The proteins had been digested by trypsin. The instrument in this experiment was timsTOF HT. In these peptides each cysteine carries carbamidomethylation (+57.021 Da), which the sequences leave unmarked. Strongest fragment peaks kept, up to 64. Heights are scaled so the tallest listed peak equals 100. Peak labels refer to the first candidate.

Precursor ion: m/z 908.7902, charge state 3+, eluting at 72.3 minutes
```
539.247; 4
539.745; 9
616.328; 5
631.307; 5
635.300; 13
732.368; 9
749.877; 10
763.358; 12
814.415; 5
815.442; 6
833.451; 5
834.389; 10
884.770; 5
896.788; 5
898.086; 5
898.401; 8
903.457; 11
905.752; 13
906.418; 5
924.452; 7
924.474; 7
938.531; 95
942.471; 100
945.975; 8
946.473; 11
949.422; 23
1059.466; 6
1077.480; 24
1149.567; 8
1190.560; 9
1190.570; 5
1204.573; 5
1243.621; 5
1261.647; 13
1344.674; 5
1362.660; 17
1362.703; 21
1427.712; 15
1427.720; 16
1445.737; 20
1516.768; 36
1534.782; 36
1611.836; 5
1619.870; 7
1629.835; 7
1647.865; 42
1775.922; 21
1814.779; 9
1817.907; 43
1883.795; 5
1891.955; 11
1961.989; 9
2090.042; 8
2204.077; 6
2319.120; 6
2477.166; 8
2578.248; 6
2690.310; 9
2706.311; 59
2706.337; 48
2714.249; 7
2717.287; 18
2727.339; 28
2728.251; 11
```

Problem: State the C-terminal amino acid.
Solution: Lysine, written K.

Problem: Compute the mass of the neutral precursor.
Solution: Applying (m/z − 1.00728) × 3 yields 2723.349 Da.

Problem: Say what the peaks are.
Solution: y6 at 635.300, y7 at 763.358, y8 at 834.389, y9 at 949.422, y10 at 1077.480, y10++ at 539.247, y11 at 1190.560, y12++ at 631.307, y13 at 1362.660, b11 at 1261.647, b12 at 1362.703, b13++ at 732.368, b14 at 1534.782, b15 at 1647.865, b16 at 1775.922, b17++ at 945.975, b18 at 1961.989, b19 at 2090.042, b20 at 2204.077, b21 at 2319.120, b23 at 2477.166, b24 at 2578.248, y10-H2O at 1059.466, b11-H2O at 1243.621, b12-H2O at 1344.674, b13-H2O at 1445.737, b14-H2O at 1516.768, b15-H2O at 1629.835, b15-H2O++ at 815.442, a15 at 1619.870, b17++ 13C at 946.473

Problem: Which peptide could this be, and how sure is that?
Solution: EIFSKQTADQLTTAIQDAQNDSATK (99%)

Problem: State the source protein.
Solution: Internal (Core) protein (A0A6M4B765, Pseudomonas phage), residues 831 to 855.

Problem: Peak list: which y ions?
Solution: y6, y7, y8, y9, y10, y11, y12 and y13.